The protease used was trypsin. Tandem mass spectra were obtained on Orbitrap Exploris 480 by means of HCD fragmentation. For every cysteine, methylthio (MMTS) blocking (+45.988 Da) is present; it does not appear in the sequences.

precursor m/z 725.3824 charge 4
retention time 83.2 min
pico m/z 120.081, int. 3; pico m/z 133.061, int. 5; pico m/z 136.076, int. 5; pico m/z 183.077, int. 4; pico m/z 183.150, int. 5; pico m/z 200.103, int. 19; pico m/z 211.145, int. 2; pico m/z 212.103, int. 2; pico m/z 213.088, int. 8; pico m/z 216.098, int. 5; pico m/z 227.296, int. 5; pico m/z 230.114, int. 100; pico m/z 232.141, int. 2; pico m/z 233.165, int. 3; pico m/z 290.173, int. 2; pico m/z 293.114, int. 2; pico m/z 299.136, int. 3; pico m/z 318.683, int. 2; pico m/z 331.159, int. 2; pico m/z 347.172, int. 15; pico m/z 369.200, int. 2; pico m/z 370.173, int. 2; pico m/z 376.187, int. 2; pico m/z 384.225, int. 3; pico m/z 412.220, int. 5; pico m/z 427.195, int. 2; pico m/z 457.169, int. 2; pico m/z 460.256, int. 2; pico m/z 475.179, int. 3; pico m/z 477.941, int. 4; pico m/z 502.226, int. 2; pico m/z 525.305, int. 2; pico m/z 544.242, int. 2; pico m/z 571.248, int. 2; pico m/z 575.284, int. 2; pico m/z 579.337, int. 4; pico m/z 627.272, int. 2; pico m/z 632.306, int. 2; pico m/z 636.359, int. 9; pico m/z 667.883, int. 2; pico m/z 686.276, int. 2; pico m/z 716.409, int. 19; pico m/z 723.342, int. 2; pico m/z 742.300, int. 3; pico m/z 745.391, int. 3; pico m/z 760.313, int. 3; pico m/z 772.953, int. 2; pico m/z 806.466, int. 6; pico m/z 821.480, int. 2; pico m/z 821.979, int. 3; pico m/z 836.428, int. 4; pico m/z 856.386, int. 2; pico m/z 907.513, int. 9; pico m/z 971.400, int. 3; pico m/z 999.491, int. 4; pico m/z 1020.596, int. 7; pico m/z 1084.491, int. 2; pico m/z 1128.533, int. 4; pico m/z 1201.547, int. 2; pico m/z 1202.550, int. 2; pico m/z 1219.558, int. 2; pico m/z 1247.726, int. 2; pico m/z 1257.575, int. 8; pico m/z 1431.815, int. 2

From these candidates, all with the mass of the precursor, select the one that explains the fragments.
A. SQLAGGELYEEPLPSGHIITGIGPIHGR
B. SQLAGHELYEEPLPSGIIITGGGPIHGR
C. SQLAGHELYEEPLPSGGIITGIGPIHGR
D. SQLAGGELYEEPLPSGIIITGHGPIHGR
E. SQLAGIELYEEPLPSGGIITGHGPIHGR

C - SQLAGHELYEEPLPSGGIITGIGPIHGR.

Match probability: 0.99
Fragment matches: 136.076 = Y immonium, 216.098 = b2, 232.141 = y2, 290.173 = y5 2+, 299.136 = PSGG internal, 318.683 = y6 2+, 369.200 = y3, 412.220 = PSGGI internal, 477.941 = y15 3+, 525.305 = PSGGII internal, 579.337 = y5, 636.359 = y6, 667.883 = y14 2+, 716.409 = y15 2+, 723.342 = b7, 772.953 = y16 2+, 806.466 = y8, 821.480 = y17 2+, 821.979 = y17 2+ isotope, 836.428 = b8, 907.513 = y9, 999.491 = b9, 1020.596 = y10, 1128.533 = b10, 1247.726 = y13, 1257.575 = b11, 1431.815 = y15